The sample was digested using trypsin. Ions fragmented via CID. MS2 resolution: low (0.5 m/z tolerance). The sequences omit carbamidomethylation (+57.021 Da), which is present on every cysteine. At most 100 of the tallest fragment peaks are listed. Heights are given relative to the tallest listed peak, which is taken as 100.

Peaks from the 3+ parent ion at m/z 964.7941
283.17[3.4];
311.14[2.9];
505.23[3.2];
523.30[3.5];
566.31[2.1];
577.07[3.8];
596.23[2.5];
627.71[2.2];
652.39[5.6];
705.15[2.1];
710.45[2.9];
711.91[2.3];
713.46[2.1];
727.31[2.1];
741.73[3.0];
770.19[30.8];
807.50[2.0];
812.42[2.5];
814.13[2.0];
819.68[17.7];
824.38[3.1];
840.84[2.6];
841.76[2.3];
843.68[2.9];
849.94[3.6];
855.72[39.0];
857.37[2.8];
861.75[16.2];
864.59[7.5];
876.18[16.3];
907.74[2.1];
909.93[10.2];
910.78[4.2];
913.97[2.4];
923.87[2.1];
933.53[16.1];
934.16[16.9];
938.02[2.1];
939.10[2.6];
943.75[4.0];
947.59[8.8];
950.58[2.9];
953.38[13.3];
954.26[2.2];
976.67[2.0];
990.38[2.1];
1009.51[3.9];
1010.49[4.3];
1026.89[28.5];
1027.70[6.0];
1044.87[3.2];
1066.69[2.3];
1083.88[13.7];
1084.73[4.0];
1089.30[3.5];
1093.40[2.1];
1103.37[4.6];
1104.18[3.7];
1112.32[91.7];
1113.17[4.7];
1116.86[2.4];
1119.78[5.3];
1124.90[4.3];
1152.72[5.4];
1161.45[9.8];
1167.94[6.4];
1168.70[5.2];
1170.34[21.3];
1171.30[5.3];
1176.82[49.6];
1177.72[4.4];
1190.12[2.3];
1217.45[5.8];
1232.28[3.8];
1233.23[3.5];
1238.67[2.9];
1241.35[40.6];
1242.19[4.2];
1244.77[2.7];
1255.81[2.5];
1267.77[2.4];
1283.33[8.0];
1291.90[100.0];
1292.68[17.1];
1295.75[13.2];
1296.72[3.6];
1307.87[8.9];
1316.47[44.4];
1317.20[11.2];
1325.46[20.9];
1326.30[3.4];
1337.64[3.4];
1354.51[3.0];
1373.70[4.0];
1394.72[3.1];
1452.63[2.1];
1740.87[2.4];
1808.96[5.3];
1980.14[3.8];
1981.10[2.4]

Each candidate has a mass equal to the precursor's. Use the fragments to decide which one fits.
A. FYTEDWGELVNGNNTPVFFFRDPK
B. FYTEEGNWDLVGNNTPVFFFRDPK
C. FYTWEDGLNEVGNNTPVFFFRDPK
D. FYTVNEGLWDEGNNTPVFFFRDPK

Option B. A count of matched b and y ions gives 15 for A, 24 for B, 17 for C and 13 for D.

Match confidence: confident
Fragment annotation: [(283.17, "a2"), (311.14, "b2"), (523.30, "b4-H2O"), (727.31, "b6"), (770.19, "y13(2+)"), (819.68, "y14(2+)"), (824.38, "b7-NH3"), (855.72, "y22-H2O(3+)"), (861.75, "y22(3+) or b15-H2O(2+)"), (876.18, "y15(2+)"), (909.93, "y23-H2O(3+)"), (933.53, "y16(2+)"), (1010.49, "b8-NH3"), (1026.89, "y17(2+)"), (1083.88, "y18(2+)"), (1112.32, "y19(2+)"), (1152.72, "y9"), (1176.82, "y20(2+)"), (1241.35, "y21(2+)"), (1267.77, "b21(2+)"), (1291.90, "y22(2+)"), (1316.47, "b22-H2O(2+) or b22-NH3(2+)"), (1325.46, "b22(2+)"), (1337.64, "b11-NH3"), (1354.51, "b11"), (1740.87, "b15")]